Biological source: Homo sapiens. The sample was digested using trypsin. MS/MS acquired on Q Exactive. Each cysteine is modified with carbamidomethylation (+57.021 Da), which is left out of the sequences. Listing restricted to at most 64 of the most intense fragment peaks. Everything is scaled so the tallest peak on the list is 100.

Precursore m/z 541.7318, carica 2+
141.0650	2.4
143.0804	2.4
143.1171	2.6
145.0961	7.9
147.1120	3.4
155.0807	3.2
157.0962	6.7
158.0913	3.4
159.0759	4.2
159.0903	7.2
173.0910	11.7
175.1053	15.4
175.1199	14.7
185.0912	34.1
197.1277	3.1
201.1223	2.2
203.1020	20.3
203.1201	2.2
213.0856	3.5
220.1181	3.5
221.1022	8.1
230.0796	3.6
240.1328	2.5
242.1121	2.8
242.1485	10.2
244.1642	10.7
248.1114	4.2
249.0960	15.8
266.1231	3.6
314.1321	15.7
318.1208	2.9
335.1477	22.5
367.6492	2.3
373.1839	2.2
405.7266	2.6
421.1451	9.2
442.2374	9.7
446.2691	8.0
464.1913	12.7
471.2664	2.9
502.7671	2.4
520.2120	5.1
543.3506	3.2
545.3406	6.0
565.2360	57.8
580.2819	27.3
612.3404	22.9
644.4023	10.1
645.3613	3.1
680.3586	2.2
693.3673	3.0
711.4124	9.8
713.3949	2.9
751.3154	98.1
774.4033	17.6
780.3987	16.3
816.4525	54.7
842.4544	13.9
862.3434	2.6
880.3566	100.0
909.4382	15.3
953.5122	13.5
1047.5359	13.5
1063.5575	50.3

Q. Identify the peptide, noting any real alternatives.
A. TTEWTECR
P(correct): 0.99

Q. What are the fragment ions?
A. 158.0913 is y1-NH3 | 159.0903 is imm W | 175.1053 is a2 | 175.1199 is y1 | 185.0912 is b2-H2O | 203.1020 is b2 | 314.1321 is b3-H2O | 318.1208 is y2-NH3 | 335.1477 is y2 | 367.6492 is y5-NH3++ | 464.1913 is y3 | 565.2360 is y4 | 751.3154 is y5 | 862.3434 is y6-H2O | 880.3566 is y6

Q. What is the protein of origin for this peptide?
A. Thrombospondin type-1 domain-containing protein 7A (THSD7A, Q9UPZ6), residues 429 to 436.

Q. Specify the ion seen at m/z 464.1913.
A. m/z 464.1913 corresponds to y3, i.e. the last 3 residues (ECR), charge 1+.

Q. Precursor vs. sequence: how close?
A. The error is -0.7 ppm, given a calculated m/z of 541.7322.

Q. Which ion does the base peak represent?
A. The peak at m/z 880.3566 belongs to y6, i.e. the last 6 residues (EWTECR), charge 1+.